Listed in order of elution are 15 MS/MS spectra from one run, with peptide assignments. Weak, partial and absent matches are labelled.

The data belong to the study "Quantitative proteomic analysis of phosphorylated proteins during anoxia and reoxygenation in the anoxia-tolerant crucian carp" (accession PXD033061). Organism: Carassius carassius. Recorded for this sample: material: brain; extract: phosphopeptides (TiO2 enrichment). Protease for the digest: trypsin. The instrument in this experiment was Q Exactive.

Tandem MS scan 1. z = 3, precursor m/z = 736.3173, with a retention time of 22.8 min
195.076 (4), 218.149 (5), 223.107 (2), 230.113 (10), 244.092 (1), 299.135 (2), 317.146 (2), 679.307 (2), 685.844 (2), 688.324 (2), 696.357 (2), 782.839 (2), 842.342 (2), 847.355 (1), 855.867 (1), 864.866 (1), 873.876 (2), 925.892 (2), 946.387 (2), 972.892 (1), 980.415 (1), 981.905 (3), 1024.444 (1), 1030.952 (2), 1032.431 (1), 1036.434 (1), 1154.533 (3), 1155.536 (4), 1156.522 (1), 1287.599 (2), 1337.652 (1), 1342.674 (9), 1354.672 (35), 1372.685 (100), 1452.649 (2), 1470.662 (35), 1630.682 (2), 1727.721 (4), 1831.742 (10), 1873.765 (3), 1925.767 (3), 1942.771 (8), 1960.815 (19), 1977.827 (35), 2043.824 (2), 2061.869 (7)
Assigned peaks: 842.34 (y7), 782.84 (y13(2+)), 1727.72 (y14 +Y), 1977.83 (y16 +SY), 230.11 (b2 +TQ), 317.15 (b3 +S), 1030.95 (b17(2+)), 244.09 (y2-NH3), 855.87 (y14-NH3(2+)), 1873.77 (y15-NH3), 1960.82 (y16-NH3), 980.42 (y16-H2O(2+)), 299.14 (b3-H2O), 864.87 (b14-NH3(2+)), 2043.82 (b17-NH3)
Ranking:
1. TQSYYDDLKNHHENNSNQ (fairly high, 90%)
Calculated mass: 2205.9312 Da
Cleavages seen: 6 of 17

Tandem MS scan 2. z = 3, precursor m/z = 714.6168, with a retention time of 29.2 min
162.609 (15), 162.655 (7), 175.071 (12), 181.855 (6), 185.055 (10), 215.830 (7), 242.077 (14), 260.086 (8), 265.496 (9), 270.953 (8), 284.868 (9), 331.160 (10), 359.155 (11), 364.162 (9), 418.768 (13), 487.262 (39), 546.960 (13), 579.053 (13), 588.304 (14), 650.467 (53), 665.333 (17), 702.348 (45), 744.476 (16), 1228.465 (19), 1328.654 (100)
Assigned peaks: 487.26 (y4), 588.30 (y5 +T), 702.35 (y6 +N), 260.09 (b3 +DSG), 359.16 (b4 +V), 185.06 (b2-H2O), 242.08 (b3-H2O), 175.07 (a2), 331.16 (a4)
Ranking:
1. DSGVEDGHES(ph)PSYNTPSQR (medium, 80%)
2. DSGVEDGHESPS(ph)YNTPSQR (very low, 10%)
The fragments leave the site open.

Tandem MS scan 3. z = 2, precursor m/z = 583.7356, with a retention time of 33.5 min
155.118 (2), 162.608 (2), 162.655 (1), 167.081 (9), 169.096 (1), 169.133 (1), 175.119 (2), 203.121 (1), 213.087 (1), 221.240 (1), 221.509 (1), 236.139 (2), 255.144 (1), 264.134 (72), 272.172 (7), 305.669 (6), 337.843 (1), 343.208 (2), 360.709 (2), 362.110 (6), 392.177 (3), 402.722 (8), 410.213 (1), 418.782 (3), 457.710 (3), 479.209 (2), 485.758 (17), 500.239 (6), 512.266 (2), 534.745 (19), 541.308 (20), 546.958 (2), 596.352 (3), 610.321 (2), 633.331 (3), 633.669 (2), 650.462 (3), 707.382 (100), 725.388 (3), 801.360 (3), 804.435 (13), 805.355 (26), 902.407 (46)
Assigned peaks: 175.12 (y1 +R), 272.17 (y2 +P), 343.21 (y3 +A), 541.31 (y5 +PT), 805.36 (y7 +PS(ph)), 902.41 (y8 +P), 500.24 (y9(2+) +P), 362.11 (b3 +S(ph)PP), 255.14 (y2-NH3), 610.32 (y6-H3PO4), 305.67 (y6-H3PO4(2+)), 707.38 (y7-H3PO4), 804.44 (y8-H3PO4), 402.72 (y8-H3PO4(2+)), 167.08 (b2-H3PO4), 264.13 (b3-H3PO4), 534.75 (precursor-H3PO4(2+)), 169.10 (internal AP)
Ranking:
1. S(ph)PPPS(ph)PTAPR (high, 99%)
Calculated mass: 1165.4570 Da
Cleavages seen: 7 of 9

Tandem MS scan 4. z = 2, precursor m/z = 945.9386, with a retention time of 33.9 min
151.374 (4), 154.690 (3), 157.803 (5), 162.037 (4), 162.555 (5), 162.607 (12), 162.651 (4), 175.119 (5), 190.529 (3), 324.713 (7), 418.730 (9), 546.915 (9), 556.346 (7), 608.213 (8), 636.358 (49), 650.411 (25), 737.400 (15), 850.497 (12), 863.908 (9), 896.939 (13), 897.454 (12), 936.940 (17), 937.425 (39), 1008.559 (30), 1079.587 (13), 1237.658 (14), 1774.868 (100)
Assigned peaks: 175.12 (y1 +R), 636.36 (y5), 737.40 (y6 +T), 850.50 (y7 +L), 1008.56 (y9 +GT), 1079.59 (y10 +A), 1237.66 (y12 +GT), 896.94 (precursor-H3PO4(2+)), 936.94 (precursor-H2O(2+)), 937.43 (precursor-NH3(2+))
Ranking:
1. QAST(ph)DAGTAGTLTPQHVR (low, 45%)
2. QAS(ph)TDAGTAGTLTPQHVR (low, 40%)
The fragments leave the site open.

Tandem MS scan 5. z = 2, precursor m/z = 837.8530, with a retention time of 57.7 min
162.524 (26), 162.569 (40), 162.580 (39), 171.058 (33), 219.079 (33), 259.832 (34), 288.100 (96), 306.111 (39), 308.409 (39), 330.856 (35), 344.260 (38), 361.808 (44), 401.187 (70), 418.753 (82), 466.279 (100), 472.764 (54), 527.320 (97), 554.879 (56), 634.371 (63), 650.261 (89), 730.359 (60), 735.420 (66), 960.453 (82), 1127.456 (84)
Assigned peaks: 527.32 (y5), 960.45 (y10), 1127.46 (y11 +S(ph)), 219.08 (b2 +SM), 306.11 (b3 +S), 288.10 (b3-H2O), 401.19 (b4-H2O)
Ranking:
1. SMSIES(ph)GSSDSPPSVK (low, 60%)
2. SMSIESGSSDS(ph)PPSVK (very low, 20%)
3. SMSIESGS(ph)SDSPPSVK (very low, 5%)
4. SMSIESGSS(ph)DSPPSVK (very low, 5%)
The fragments leave the site open.

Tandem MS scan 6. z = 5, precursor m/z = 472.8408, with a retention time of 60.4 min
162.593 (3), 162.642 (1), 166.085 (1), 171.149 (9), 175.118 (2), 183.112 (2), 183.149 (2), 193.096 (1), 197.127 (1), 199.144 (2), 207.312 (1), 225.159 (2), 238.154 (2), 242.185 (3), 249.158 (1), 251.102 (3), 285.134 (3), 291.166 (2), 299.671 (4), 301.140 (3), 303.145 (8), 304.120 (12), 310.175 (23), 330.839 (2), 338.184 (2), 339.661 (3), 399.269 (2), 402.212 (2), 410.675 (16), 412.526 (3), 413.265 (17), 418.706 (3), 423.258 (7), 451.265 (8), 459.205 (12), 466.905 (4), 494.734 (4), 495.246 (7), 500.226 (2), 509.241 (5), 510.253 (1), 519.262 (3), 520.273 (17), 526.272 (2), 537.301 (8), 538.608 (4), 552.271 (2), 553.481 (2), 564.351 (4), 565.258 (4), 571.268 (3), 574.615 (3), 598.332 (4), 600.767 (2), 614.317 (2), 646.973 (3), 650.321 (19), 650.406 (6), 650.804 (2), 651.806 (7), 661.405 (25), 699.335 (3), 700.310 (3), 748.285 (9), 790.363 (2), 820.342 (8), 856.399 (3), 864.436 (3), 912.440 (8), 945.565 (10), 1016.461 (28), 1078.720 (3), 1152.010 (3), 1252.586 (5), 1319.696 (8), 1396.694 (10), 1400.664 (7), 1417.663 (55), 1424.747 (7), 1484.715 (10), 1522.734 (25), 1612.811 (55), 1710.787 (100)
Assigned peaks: 310.18 (y2 +YK), 423.26 (y3 +I), 537.30 (y4 +N), 242.19 (b2 +KI), 1522.73 (b12), 1710.79 (b14 +MG), 912.44 (b15(2+) +I), 520.27 (y4-NH3), 225.16 (b2-NH3), 1424.75 (b12-H3PO4), 1612.81 (b14-H3PO4), 500.23 (internal RPDM)
Ranking:
1. KIS(ph)PVQHFHRPDMGINIYK (fairly high, 90%)
Calculated mass: 2359.1661 Da
Cleavages seen: 6 of 18

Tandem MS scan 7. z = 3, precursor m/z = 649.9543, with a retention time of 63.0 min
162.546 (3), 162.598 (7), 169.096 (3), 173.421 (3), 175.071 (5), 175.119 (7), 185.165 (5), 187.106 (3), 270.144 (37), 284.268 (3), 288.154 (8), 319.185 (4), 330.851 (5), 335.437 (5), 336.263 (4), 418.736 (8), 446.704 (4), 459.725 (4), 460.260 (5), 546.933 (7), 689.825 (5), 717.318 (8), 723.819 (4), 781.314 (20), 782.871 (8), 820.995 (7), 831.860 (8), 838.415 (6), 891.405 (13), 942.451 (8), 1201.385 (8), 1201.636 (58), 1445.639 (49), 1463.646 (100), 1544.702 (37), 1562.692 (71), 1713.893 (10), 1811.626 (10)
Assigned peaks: 175.12 (y1 +R), 460.26 (y3 +ER), 891.41 (y7), 781.31 (y13(2+)), 175.07 (b2 +SS), 288.15 (b3 +L), 1463.65 (y13-H3PO4), 270.14 (b3-H2O), 169.10 (internal VS-H2O), 187.11 (internal VS)
Ranking:
1. SSLVSTS(ph)SLDMGQDERR (very low, 30%)
2. SSLVST(ph)SSLDMGQDERR (very low, 25%)
3. SSLVSTSS(ph)LDMGQDERR (very low, 20%)
4. SSLVS(ph)TSSLDMGQDERR (very low, 15%)
The fragments leave the site open.

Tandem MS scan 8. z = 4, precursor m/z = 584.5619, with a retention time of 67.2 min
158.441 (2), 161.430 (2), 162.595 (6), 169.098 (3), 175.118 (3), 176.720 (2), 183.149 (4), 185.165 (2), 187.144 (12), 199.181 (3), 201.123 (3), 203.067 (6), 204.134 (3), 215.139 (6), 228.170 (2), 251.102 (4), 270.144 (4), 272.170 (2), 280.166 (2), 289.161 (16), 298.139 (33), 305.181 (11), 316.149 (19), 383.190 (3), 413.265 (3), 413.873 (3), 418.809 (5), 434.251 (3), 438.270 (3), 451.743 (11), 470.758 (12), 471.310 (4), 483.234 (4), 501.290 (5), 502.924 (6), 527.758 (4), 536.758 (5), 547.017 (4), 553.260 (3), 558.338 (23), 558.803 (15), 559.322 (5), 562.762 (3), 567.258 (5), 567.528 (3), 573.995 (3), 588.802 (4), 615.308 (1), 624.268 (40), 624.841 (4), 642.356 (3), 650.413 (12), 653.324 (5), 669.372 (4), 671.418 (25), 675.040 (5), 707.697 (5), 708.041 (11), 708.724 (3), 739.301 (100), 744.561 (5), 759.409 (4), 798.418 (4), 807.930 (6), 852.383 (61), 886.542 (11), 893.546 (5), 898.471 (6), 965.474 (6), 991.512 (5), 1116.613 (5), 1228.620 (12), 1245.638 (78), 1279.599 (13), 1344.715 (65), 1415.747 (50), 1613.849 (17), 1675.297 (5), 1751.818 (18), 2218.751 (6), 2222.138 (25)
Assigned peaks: 175.12 (y1 +R), 272.17 (y2 +P), 471.31 (y4 +AK), 558.34 (y5 +S), 671.42 (y6 +L), 886.54 (y8 +SK), 501.29 (y9(2+) +D), 1116.61 (y10 +D), 558.80 (y10(2+)), 1245.64 (y11 +E), 1344.72 (y12 +V), 1415.75 (y13 +A), 1613.85 (y15 +PT), 707.70 (y19(3+)), 2222.14 (y20 +T), 215.14 (b2 +LT), 991.51 (b9), 1228.62 (y11-NH3), 798.42 (y15-H2O(2+)), 898.47 (y17-H3PO4(2+)), 451.74 (b8-H2O(2+)), 893.55 (b9-H3PO4), 187.14 (a2), 201.12 (internal TV), 203.07 (internal DS), 228.17 (internal VK), 270.14 (internal PTA)
Ranking:
1. LTVKLS(ph)PTAVEDDSKLSAKPR (fairly high, 95%)
Calculated mass: 2334.2196 Da
Cleavages seen: 14 of 20

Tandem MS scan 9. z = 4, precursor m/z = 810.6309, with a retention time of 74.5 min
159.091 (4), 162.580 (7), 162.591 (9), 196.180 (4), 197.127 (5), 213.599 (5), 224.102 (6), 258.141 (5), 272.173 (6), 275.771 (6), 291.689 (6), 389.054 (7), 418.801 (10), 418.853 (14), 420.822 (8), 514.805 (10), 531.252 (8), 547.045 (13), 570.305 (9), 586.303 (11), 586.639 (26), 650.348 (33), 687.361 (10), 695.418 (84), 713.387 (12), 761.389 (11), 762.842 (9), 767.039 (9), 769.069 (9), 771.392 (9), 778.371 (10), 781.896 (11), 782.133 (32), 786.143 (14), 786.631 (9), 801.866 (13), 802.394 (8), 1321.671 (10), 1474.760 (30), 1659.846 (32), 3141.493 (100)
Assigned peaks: 272.17 (y2 +PR), 695.42 (y6), 514.81 (y9(2+) +PVH), 687.36 (y12(2+) +TDE), 1474.76 (y13 +T), 1659.85 (y15 +GQ), 586.30 (y16(3+) +P), 713.39 (b6), 786.14 (precursor-H3PO4(4+))
Ranking:
1. KINDLEGGQM(ox)DVS(ph)PGQTTDEPVHPVNIPR (fairly high, 90%)
Calculated mass: 3238.4966 Da
Cleavages seen: 8 of 28

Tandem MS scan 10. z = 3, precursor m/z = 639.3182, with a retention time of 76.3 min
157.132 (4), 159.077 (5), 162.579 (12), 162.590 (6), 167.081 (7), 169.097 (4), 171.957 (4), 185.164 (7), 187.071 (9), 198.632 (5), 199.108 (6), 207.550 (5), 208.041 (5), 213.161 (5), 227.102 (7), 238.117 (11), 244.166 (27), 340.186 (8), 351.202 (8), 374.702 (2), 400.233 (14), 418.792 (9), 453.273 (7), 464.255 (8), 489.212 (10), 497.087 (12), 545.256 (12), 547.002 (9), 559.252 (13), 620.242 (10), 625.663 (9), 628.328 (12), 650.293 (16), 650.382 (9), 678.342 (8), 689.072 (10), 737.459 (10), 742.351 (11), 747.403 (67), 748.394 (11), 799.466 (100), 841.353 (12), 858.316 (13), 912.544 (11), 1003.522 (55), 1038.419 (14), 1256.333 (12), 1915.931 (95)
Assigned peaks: 799.47 (y7), 400.23 (y7(2+)), 912.54 (y8 +L), 559.25 (b10(2+)), 199.11 (b2-NH3), 1915.93 (precursor)
Ranking:
1. KSSTGDGKY(ph)LPELLAEK (very low, 20%)
2. KSS(ph)TGDGKYLPELLAEK (very low, 15%)
3. KS(ph)STGDGKYLPELLAEK (very low, 15%)
4. KSST(ph)GDGKYLPELLAEK (very low, 10%)
5. anything else (low, 40%)
The fragments leave the site open.

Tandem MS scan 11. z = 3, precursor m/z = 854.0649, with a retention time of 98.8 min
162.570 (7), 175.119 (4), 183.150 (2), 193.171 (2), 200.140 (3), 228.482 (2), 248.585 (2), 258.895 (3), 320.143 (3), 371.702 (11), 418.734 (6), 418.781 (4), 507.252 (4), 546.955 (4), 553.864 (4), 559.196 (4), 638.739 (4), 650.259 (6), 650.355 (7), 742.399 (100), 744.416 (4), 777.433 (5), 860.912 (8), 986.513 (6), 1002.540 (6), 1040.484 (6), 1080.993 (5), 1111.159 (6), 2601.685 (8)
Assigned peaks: 175.12 (y1 +R), 742.40 (y7), 371.70 (y7(2+)), 200.14 (b2 +AK), 777.43 (b8), 1002.54 (b10 +PQ), 860.91 (b16-H3PO4(2+))
Ranking:
1. AKPSPPQAPQFS(ph)C(cam)DQVPGGAWVR (low, 60%)
2. anything else (low, 40%)

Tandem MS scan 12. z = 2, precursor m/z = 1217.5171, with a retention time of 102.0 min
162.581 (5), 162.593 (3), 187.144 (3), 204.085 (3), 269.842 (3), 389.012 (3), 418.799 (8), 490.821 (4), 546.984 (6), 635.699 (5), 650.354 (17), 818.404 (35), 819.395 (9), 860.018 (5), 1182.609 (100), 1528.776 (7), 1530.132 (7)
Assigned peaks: 818.40 (y9), 1182.61 (y13), 1528.78 (y16 +AFQ)
Ranking:
1. S(ph)ASTS(ph)PSQAFQPGPIPSSGAGSQK (very low, 15%)
2. SAS(ph)TS(ph)PSQAFQPGPIPSSGAGSQK (very low, 10%)
3. SASTS(ph)PS(ph)QAFQPGPIPSSGAGSQK (very low, 10%)
4. SAST(ph)S(ph)PSQAFQPGPIPSSGAGSQK (very low, 10%)
5. anything else (low, 55%)
The fragments leave the site open.

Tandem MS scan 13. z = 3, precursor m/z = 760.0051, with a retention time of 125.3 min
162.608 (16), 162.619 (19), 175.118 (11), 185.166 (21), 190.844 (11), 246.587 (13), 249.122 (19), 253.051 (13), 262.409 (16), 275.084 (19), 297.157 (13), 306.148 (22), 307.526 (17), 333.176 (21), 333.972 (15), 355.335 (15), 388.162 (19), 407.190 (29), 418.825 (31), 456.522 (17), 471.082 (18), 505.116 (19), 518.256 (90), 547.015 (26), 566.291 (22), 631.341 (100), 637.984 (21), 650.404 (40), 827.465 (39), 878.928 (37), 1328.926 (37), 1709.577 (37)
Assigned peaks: 333.18 (y3 +GEK), 518.26 (y5 +GQ), 631.34 (y6 +L), 827.47 (y8 +PV), 306.15 (b3 +SAF), 407.19 (b4 +T)
Ranking:
1. SAFTPATLSGSS(ph)PS(ph)PVLGQGEK (very low, 35%)
2. SAFTPATLSGS(ph)SPS(ph)PVLGQGEK (very low, 10%)
3. SAFTPATLS(ph)GSSPS(ph)PVLGQGEK (very low, 10%)
4. SAFTPATLSGS(ph)S(ph)PSPVLGQGEK (very low, 10%)
5. anything else (very low, 35%)
The fragments leave the site open.

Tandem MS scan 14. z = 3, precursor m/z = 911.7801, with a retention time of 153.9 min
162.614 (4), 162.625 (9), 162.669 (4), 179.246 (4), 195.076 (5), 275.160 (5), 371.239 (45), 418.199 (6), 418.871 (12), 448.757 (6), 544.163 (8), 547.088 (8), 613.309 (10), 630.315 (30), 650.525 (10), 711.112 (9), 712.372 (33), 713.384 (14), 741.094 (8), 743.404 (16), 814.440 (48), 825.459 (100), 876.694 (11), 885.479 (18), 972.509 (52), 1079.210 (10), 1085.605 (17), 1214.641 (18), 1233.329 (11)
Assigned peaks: 371.24 (y3 +PVR), 630.32 (y6 +SGD), 743.40 (y7 +L), 814.44 (y8 +A), 885.48 (y9 +A), 972.51 (y10 +S), 1085.61 (y11 +L), 1214.64 (y12 +E), 613.31 (b6), 712.37 (b7 +V), 825.46 (b8 +L)
Ranking:
1. VAFSHAVLPS(ph)PEGFELSAALSGDPVR (fairly high, 90%)
Calculated mass: 2732.3211 Da
Cleavages seen: 11 of 25

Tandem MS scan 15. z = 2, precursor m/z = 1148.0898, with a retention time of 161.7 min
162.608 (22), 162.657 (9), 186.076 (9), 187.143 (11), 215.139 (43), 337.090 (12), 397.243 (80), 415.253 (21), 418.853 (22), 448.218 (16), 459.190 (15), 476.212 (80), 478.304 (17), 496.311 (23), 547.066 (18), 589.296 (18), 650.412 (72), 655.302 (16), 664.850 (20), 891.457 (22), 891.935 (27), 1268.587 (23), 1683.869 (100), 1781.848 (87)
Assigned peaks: 1781.85 (y16), 215.14 (b2 +TL), 415.25 (b4 +VT), 1683.87 (y16-H3PO4), 397.24 (b4-H2O), 496.31 (b5-H2O), 187.14 (a2)
Ranking:
1. TLVTVPVTSTNS(ph)LDELDLLGK (very low, 35%)
2. TLVTVPVTS(ph)TNSLDELDLLGK (very low, 15%)
3. TLVTVPVTST(ph)NSLDELDLLGK (very low, 10%)
4. anything else (low, 40%)
The fragments leave the site open.